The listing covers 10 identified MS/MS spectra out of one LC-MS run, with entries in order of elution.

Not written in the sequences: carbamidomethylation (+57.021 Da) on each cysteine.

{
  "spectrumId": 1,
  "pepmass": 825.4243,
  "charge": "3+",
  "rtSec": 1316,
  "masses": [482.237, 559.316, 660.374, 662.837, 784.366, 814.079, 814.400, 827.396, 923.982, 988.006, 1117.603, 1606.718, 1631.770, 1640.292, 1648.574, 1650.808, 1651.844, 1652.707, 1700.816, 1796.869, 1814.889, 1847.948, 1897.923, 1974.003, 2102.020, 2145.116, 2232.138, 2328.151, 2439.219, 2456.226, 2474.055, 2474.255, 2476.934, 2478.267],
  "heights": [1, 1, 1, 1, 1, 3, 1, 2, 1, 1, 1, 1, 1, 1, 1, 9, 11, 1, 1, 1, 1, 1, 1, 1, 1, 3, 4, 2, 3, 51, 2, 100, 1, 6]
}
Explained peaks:
m/z 559.316: y5
m/z 660.374: y6
m/z 923.982: y16²⁺
m/z 988.006: y17²⁺
m/z 2145.116: y19
m/z 2232.138: y20
m/z 1814.889: b16
m/z 2328.151: b21
m/z 482.237: b5-H2O
m/z 662.837: b12-H2O²⁺
m/z 1796.869: b16-H2O
m/z 1897.923: b17-H2O
m/z 2474.255: precursor
Assignment: QNSGLQSENKKQEETITGQNIK
Certainty: 90%
Not ruled out: none close
Modified residues: none
Theoretical neutral mass: 2473.2409 Da
Bond coverage: 7 of 21
Organism: Chryseobacterium nematophagum
Stretches of unproven order: Q1-N2, G4-L5, S7-I16, G18-I21

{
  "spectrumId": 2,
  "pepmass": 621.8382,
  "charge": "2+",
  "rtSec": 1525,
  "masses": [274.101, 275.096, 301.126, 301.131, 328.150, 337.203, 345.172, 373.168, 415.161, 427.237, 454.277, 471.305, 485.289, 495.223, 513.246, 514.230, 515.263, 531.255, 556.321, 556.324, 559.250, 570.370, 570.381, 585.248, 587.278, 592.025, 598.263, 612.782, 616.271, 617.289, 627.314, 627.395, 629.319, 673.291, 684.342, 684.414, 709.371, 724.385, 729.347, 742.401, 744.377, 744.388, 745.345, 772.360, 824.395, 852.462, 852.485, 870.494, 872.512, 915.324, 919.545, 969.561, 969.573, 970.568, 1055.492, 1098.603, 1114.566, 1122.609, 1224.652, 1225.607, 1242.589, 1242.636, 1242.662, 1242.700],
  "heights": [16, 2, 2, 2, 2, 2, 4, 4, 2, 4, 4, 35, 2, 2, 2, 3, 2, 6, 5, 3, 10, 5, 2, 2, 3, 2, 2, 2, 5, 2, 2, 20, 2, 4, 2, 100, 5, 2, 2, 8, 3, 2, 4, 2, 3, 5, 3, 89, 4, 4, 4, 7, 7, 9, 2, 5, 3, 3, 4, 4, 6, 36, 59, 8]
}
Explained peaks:
m/z 471.305: y4
m/z 570.370: y5
m/z 627.395: y6
m/z 684.414: y7
m/z 870.494: y8
m/z 969.561: y9
m/z 485.289: y9²⁺
m/z 1098.603: y10
m/z 274.101: b3
m/z 373.168: b4
m/z 559.250: b5
m/z 616.271: b6
m/z 673.291: b7
m/z 772.360: b8
m/z 454.277: y4-NH3
m/z 427.237: y8-NH3²⁺
m/z 598.263: b6-H2O
m/z 531.255: a5
m/z 1242.662: precursor
m/z 301.126: int WGG
Assignment: SGEVWGGVPARK
Certainty: 99%
Not ruled out: none close
Modified residues: none
Theoretical neutral mass: 1241.6517 Da
Bond coverage: 7 of 11
Organism: Chryseobacterium nematophagum
Stretches of unproven order: S1-G2, P9-K12

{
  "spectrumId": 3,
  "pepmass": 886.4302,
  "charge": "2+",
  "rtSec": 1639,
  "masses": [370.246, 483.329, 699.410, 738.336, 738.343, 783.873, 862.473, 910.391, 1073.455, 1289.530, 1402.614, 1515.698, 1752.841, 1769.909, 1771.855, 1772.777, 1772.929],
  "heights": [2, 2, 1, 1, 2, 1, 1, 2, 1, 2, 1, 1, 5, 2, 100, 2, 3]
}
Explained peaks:
m/z 738.343: y6
m/z 910.391: y8
m/z 1073.455: y9
m/z 1289.530: y11
m/z 1402.614: y12
m/z 1515.698: y13
m/z 370.246: b3
m/z 483.329: b4
m/z 699.410: b6
m/z 862.473: b7
m/z 1771.855: precursor
Assignment: KQIISEYGDEYSSPR
Certainty: 90%
Not ruled out: none close
Modified residues: none
Theoretical neutral mass: 1770.8424 Da
Bond coverage: 6 of 14
Organism: Chryseobacterium nematophagum
Stretches of unproven order: K1-Q2, S5-E6, G8-D9, E10-R15

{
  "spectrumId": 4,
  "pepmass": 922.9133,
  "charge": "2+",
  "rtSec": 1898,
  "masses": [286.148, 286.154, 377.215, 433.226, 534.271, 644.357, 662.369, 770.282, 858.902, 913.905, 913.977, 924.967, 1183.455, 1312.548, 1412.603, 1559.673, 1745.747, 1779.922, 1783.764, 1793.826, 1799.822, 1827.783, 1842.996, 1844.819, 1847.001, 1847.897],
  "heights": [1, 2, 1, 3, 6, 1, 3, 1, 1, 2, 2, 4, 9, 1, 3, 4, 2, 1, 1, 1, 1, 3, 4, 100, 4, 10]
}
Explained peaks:
m/z 770.282: y6
m/z 1183.455: y10
m/z 1412.603: y12
m/z 1559.673: y13
m/z 1745.747: y14
m/z 286.154: b2
m/z 433.226: b3
m/z 534.271: b4
m/z 662.369: b5
m/z 644.357: b5-H2O
m/z 913.905: precursor-H2O²⁺
m/z 1844.819: precursor
Assignment: VWFTKPMNASCTCDK
Certainty: 90%
Not ruled out: none close
Modified residues: only the fixed ones
Theoretical neutral mass: 1843.8055 Da
Bond coverage: 6 of 14
Stretches of unproven order: P6-A9, S10-K15

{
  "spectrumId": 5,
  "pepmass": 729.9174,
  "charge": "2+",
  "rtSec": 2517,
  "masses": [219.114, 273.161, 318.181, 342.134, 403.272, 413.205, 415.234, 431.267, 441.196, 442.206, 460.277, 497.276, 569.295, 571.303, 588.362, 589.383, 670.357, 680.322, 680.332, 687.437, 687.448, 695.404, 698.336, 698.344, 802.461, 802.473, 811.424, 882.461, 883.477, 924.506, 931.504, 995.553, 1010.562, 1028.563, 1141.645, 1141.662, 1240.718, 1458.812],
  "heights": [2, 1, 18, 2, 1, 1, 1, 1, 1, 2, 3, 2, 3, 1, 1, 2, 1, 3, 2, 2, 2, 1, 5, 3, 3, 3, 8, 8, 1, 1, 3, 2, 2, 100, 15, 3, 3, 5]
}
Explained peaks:
m/z 460.277: y4
m/z 588.362: y5
m/z 687.437: y6
m/z 802.461: y7
m/z 931.504: y8
m/z 1028.563: y9
m/z 1141.645: y10
m/z 1240.718: y11
m/z 219.114: b2
m/z 318.181: b3
m/z 431.267: b4
m/z 1010.562: y9-H2O
m/z 403.272: a4
m/z 1458.812: precursor
m/z 441.196: int PEDV
m/z 569.295: int PEDVK
m/z 698.336: int PEDVKE
Assignment: AFVIPEDVKELAK
Certainty: 99%
Not ruled out: none close
Modified residues: none
Theoretical neutral mass: 1457.8130 Da
Bond coverage: 8 of 12
Stretches of unproven order: A1-F2, E10-K13

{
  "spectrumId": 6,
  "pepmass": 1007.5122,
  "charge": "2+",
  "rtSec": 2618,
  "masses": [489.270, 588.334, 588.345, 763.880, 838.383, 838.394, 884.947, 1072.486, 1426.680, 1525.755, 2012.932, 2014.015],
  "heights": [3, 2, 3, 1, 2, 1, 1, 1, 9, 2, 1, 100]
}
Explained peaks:
m/z 838.383: y7
m/z 1072.486: y9
m/z 1426.680: y12
m/z 1525.755: y13
m/z 489.270: b4
m/z 588.334: b5
m/z 2014.015: precursor
Assignment: FVLEVPKEYAPYQGMSR
Certainty: 90%
Not ruled out: none close
Modified residues: none
Theoretical neutral mass: 2013.0030 Da
Bond coverage: 4 of 16
Stretches of unproven order: F1-E4, P6-E8, Y9-A10, P11-R17

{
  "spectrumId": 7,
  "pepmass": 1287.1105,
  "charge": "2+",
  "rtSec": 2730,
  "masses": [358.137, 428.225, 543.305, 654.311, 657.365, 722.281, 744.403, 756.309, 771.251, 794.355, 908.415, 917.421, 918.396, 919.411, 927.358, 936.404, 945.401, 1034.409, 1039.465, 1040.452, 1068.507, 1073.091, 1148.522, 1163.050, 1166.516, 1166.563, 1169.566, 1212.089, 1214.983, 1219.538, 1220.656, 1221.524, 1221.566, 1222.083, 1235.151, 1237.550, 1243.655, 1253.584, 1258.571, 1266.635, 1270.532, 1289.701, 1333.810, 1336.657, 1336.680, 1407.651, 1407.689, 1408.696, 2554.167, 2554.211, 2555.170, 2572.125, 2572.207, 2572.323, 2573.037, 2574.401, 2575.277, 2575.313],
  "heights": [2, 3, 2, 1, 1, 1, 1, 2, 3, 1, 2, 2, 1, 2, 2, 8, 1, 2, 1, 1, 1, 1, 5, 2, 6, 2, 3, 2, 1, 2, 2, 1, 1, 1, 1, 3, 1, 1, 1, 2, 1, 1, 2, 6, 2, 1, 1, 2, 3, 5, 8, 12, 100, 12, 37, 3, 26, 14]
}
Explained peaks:
m/z 543.305: y5
m/z 657.365: y6
m/z 744.403: y7
m/z 1336.657: y13
m/z 1407.689: y14
m/z 722.281: b6
m/z 936.404: b8
m/z 1166.516: b10
m/z 1237.550: b11
m/z 918.396: b8-H2O
m/z 1148.522: b10-H2O
m/z 1219.538: b11-H2O
m/z 908.415: a8
m/z 1408.696: y14 M+1
Assignment: YSNNNETIMVAPAGGFYSNPELGK
Certainty: 90%
Not ruled out: none close
Modified residues: none
Theoretical neutral mass: 2572.1904 Da
Bond coverage: 7 of 23
Stretches of unproven order: Y1-E6, T7-I8, M9-V10, P12-Y17, P20-K24

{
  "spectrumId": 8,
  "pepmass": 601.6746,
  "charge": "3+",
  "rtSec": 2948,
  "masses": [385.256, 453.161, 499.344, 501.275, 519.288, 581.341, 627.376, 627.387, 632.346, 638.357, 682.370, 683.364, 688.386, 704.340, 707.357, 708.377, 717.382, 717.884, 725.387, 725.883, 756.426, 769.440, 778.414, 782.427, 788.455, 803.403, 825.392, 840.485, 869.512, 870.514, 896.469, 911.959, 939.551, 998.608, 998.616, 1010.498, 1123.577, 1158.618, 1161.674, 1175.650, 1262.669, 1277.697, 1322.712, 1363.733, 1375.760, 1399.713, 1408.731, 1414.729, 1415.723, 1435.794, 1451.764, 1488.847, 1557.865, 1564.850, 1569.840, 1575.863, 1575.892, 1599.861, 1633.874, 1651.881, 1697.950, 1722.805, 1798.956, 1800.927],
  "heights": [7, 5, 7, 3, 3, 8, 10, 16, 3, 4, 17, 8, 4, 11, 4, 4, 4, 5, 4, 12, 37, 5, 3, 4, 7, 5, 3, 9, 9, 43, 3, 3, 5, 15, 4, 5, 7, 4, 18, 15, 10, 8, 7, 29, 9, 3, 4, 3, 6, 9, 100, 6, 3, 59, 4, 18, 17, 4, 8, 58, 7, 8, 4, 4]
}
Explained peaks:
m/z 708.377: y5
m/z 1175.650: y9
m/z 1262.669: y10
m/z 1375.760: y11
m/z 688.386: y11²⁺
m/z 1488.847: y12
m/z 1575.863: y13
m/z 788.455: y13²⁺
m/z 1158.618: y9-NH3
m/z 1557.865: y13-H2O
Assignment: NISLLSPEKIQEYIR
Certainty: 90%
Not ruled out: none close
Modified residues: none
Theoretical neutral mass: 1801.9938 Da
Bond coverage: 6 of 14
Stretches of unproven order: N1-I2, P7-I10, Q11-R15

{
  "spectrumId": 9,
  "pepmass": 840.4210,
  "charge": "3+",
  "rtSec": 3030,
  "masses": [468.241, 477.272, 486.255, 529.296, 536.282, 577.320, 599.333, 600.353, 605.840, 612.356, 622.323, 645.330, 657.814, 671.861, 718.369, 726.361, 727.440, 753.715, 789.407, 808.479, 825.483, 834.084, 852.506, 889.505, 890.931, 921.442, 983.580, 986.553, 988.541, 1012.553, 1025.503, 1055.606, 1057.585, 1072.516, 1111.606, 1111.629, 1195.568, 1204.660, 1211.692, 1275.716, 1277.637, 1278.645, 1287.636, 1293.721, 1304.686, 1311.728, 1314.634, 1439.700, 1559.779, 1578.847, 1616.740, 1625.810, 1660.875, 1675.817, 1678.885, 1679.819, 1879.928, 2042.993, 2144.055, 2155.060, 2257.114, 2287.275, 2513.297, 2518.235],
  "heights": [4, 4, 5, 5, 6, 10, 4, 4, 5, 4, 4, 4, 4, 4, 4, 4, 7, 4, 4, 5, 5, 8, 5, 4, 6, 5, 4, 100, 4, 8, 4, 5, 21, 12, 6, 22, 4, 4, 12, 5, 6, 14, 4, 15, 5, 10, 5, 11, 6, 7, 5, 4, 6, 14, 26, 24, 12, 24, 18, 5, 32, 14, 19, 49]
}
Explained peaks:
m/z 1278.645: y10
m/z 890.931: y14²⁺
m/z 1879.928: y15
m/z 2042.993: y16
m/z 2144.055: y17
m/z 1072.516: y17²⁺
m/z 2257.114: y18
m/z 477.272: b4
m/z 921.442: b15²⁺
m/z 622.323: b5-H2O
Assignment: YVITYVLDNCKDDLEFLDKR
Certainty: 90%
Not ruled out: none close
Modified residues: only the fixed ones
Theoretical neutral mass: 2518.2414 Da
Bond coverage: 7 of 19
Organism: Chryseobacterium nematophagum
Stretches of unproven order: Y1-V2, L7-C10, K11-E15, F16-R20

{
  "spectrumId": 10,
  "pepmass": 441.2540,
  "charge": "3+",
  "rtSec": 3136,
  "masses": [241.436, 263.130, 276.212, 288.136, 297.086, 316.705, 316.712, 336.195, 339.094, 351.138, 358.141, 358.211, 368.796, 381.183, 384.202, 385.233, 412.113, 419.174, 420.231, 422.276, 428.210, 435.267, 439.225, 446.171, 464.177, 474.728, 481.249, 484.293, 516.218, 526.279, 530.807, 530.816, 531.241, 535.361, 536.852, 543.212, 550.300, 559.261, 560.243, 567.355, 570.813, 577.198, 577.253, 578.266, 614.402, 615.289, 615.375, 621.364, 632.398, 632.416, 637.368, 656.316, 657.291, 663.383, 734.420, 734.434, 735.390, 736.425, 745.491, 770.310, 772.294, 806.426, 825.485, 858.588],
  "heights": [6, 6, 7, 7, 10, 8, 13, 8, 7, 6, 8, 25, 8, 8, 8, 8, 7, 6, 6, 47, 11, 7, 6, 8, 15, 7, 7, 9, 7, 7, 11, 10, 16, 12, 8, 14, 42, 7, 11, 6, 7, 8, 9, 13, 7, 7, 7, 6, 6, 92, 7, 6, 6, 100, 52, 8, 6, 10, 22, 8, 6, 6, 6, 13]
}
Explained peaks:
m/z 422.276: y3
m/z 535.361: y4
m/z 632.416: y5
m/z 316.712: y5²⁺
m/z 745.491: y6
m/z 858.588: y7
m/z 530.816: y9²⁺
m/z 464.177: b4
m/z 577.253: b5
m/z 615.375: y5-NH3
m/z 446.171: b4-H2O
m/z 559.261: b5-H2O
m/z 560.243: b5-NH3
m/z 358.211: int PLF
Assignment: NFSDLLPLFKK
Certainty: 99%
Not ruled out: none close
Modified residues: none
Theoretical neutral mass: 1320.7442 Da
Bond coverage: 6 of 10
Organism: Chryseobacterium nematophagum
Stretches of unproven order: N1-F2, S3-D4, F9-K11

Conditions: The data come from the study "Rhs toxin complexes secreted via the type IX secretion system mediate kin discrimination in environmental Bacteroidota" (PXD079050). Taxonomy: Chryseobacterium nematophagum. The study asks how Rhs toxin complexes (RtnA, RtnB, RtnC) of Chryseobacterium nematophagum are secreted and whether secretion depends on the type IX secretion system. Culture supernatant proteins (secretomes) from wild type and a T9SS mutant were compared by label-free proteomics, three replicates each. The protease here was trypsin. The mass spectrometer used for acquisition was timsTOF HT.